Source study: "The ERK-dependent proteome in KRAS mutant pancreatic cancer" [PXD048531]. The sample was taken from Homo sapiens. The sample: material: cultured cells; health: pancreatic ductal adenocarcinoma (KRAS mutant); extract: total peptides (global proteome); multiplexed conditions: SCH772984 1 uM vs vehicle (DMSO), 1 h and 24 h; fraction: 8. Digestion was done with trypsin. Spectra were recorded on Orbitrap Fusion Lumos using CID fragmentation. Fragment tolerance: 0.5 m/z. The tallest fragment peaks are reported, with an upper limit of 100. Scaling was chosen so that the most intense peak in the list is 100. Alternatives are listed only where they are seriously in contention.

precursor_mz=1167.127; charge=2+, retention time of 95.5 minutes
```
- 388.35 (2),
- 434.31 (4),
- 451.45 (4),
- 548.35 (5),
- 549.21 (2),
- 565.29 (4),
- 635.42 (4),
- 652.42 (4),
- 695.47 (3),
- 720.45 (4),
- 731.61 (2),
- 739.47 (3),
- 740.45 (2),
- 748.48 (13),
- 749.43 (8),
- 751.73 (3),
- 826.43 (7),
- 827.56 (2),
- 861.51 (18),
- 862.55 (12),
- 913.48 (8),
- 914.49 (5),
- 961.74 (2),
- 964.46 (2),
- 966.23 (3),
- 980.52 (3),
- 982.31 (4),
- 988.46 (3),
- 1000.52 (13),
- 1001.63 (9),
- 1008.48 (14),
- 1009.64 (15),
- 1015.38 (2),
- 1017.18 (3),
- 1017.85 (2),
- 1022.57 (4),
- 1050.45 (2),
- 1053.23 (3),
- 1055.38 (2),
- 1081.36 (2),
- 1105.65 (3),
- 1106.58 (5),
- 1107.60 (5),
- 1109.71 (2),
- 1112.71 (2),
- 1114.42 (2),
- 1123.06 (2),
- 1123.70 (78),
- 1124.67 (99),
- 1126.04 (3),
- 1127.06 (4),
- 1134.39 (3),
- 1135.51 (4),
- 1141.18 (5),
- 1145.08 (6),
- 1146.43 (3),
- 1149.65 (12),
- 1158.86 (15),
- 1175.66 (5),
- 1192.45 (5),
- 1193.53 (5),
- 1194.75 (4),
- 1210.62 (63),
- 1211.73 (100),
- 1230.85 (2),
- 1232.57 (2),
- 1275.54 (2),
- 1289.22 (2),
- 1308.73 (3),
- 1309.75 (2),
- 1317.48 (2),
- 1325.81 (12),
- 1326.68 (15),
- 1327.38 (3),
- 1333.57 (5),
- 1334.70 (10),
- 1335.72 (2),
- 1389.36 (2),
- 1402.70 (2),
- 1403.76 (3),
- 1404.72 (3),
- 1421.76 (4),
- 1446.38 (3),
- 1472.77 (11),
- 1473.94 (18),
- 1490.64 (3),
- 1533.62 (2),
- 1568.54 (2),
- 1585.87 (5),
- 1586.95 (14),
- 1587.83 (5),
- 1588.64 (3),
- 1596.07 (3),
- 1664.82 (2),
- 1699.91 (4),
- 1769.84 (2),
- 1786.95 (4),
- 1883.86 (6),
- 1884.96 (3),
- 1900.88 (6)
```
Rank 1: [TMTpro]-ENSLLFDPLSSSSSNK[TMTpro]
Match probability: 0.99
Modifications: a TMTpro tag on the N-terminus and a TMTpro tag on K16
Formula: C89[13C]14H167N21[15N]4O35
Cleavages seen: 11 of 15
From protein: Aminopeptidase N (ANPEP, P15144)
Protein positions: 364-379
Order not fixed by the main ion series: E1-L4, P8-L9
Interpreted peaks: 451.45 y1 | 565.29 y2 | 652.42 y3 | 739.47 y4 | 826.43 y5 | 913.48 y6 | 1000.52 y7 | 1210.62 y9 | 1325.81 y10 | 1472.77 y11 | 1585.87 y12 | 748.48 b4 | 861.51 b5 | 1008.48 b6 | 1123.70 b7 | 1308.73 y10-NH3 | 1105.65 b7-H2O | 1106.58 b7-NH3 | 1402.70 b10-H2O | 1403.76 b10-NH3 | 1664.82 b13-NH3 | 720.45 a4 | 980.52 a6 | 827.56 y5 13C | 862.55 b5 13C | 914.49 y6 13C | 1001.63 y7 13C | 1107.60 b7-NH3 13C | 1309.75 y10-NH3 13C | 1404.72 b10-NH3 13C